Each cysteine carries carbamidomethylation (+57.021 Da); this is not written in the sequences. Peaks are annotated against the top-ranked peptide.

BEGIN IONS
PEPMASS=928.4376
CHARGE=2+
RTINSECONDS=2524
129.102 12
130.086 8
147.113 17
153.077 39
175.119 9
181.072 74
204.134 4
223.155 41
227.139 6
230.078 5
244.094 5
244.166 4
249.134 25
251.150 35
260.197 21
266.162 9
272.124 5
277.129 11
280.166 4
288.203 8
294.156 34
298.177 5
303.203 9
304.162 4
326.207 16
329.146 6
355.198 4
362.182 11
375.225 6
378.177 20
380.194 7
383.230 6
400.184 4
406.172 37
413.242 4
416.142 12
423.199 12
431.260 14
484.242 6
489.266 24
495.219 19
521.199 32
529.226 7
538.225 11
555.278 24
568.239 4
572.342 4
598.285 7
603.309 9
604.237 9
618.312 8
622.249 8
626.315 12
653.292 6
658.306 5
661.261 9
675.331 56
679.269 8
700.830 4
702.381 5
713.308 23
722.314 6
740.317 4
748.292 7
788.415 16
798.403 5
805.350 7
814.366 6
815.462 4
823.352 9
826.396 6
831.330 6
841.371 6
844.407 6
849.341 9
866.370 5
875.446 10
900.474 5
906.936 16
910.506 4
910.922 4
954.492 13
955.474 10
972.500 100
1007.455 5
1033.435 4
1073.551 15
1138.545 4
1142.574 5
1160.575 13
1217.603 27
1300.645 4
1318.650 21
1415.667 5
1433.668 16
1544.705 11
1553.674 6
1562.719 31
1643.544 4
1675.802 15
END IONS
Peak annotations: y1 (147.113), y2 (260.197), y3 (375.225), y4 (489.266), y5 (618.312), y6 (675.331), y7 (788.415), y8 (875.446), y9 (972.500), y10 (1073.551), y11 (1160.575), y12 (1217.603), y13 (1318.650), y14 (1433.668), y15 (1562.719), y16 (1675.802), b1 (181.072), b2 (294.156), b3 (423.199), b4 (538.225), y1-H2O (129.102), y1-NH3 (130.086), y6-NH3 (658.306), y9-H2O (954.492), y9-NH3 (955.474), y11-H2O (1142.574), y13-H2O (1300.645), y14-H2O (1415.667), y15-H2O (1544.705), b8-H2O (866.370), a1 (153.077), a2 (266.162), int(ND) (230.078), int(EN) (244.094), int(PSI-H2O) (280.166), int(PSI) (298.177), int(PSIG) (355.198), int(GEND) (416.142), int(PSIGE) (484.242), int(PSIGEN) (598.285)
Hits: {"(carb)-HIEDTGSTPSIGENDLK": 0.99}
Modifications: carbamylation on the N-terminus
Monoisotopic mass: 1854.8596 Da
Error: +0.6 ppm
Share of listed intensity explained: 54%
Protein match: Rapamycin-insensitive companion of mTOR (RICTOR, Q6R327)
Residues: 1168-1184
Residues the ladder does not order: none

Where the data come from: organism=Homo sapiens. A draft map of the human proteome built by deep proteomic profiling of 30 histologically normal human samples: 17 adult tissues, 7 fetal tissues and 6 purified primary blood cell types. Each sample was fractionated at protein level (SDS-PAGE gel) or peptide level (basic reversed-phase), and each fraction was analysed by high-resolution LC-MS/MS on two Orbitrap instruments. The sample: clinical group: histologically normal; time: adult; material: CD4+ T cells; extract: basic reversed-phase peptide fractionation; method: basic reversed-phase fractionation, LTQ Orbitrap Elite; fraction: 11. For digestion, trypsin was used. Fragmentation | HCD.